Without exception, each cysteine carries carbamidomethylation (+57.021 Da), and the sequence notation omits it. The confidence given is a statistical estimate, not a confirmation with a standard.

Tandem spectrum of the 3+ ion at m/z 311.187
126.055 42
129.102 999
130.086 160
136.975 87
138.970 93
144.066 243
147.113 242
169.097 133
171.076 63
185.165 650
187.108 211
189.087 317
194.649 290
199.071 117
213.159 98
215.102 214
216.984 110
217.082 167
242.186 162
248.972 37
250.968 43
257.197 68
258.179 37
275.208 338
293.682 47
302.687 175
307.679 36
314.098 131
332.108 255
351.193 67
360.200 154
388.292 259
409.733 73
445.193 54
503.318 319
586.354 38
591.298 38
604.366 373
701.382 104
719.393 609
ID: LVDTDLKK - 99%
Theoretical neutral mass: 930.5386 Da
Bonds covered: 7 of 7
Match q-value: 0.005
Precursor neutral mass: 930.539 Da
Specificity: one end was not made by the enzyme
Residues the ladder does not order: none
Peak labels:
m/z 129.102: y1-H2O
m/z 130.086: y1-NH3
m/z 147.113: y1
m/z 185.165: a2
m/z 187.108: internal VD-CO
m/z 189.087: internal DT-CO
m/z 194.649: y3²⁺
m/z 199.071: internal DT-H2O
m/z 213.159: b2
m/z 215.102: internal VD
m/z 217.082: internal DT
m/z 242.186: internal LK
m/z 257.197: y2-H2O
m/z 258.179: y2-NH3
m/z 275.208: y2
m/z 293.682: y5-H2O²⁺
m/z 302.687: y5²⁺
m/z 314.098: internal DTD-H2O
m/z 332.108: internal DTD
m/z 351.193: y6-H2O²⁺
m/z 360.200: y6²⁺
m/z 388.292: y3
m/z 409.733: y7²⁺
m/z 445.193: internal DTDL
m/z 503.318: y4
m/z 586.354: y5-H2O
m/z 604.366: y5
m/z 701.382: y6-H2O
m/z 719.393: y6

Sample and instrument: The sample: organism: Metallosphaera javensis and Candidatus Micrarchaeota ARM-1; material: whole cells; treatment: co-culture with symbiont ARM-1. The protease used was trypsin. Acquisition details: instrument Orbitrap Exploris 480, fragmentation HCD.